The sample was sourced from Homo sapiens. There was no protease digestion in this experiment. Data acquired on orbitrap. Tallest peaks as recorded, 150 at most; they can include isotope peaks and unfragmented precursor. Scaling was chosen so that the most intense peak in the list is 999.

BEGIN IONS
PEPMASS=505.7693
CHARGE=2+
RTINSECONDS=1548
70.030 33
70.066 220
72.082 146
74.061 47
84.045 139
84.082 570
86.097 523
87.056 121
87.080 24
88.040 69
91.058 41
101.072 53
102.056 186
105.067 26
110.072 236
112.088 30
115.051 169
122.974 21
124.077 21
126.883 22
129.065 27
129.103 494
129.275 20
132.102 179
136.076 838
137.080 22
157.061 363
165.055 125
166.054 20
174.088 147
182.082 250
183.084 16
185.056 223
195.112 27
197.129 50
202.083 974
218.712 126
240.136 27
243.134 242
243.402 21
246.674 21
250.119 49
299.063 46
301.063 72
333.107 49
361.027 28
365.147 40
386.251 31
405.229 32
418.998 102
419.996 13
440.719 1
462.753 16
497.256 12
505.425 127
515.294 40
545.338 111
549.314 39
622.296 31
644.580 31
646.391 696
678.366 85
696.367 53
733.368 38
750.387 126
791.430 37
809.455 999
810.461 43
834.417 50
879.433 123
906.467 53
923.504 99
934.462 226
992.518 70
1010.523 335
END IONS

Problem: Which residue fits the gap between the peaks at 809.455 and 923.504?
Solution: It works out to 114.049, which fits asparagine (N) (residue mass 114.043).

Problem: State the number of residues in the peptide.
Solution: The peptide has 8 residues.

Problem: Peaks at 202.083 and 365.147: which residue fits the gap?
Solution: Between the peaks lies a gap of 163.064, matching tyrosine (Y), for which the residue mass is 163.063.

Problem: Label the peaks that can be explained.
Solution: y1 132.10 | y4 545.34 | y5 646.39 | y6 809.46 | y6^2+ 405.23 | y7 923.50 | b2 202.08 | b3 365.15 | b5 622.30 | b6 750.39 | b7 879.43 | y2-18 243.13 | y7-17 906.47 | b2-17 185.06 | b6-17 733.37 | a2 174.09 | prec-17^2+ 497.26 | prec 1010.52 | int TRK 386.25 | int TRKE 515.29 | int YTRK 549.31 | Imm-T 74.06 | Imm-E-18 84.05 | Imm-K-17 84.08 | Imm-L/I 86.10 | Imm-N 87.06 | Imm-E 102.06 | Imm-R-17 112.09 | Imm-Y 136.08 | Imm-Y M+1 137.08 | y6 M+1 810.46

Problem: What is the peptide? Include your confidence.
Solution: SNYTRKEL
How sure: high

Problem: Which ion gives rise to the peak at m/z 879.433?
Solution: m/z: 879.433 | Ion: b7 | Description: the first 7 residues (SNYTRKE), charge 1+

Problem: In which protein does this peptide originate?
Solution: Potassium channel subfamily U member 1 (KCNU1, A8MYU2), residues 741 to 748.

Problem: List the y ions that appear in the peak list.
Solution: y1, y4, y5, y6 and y7.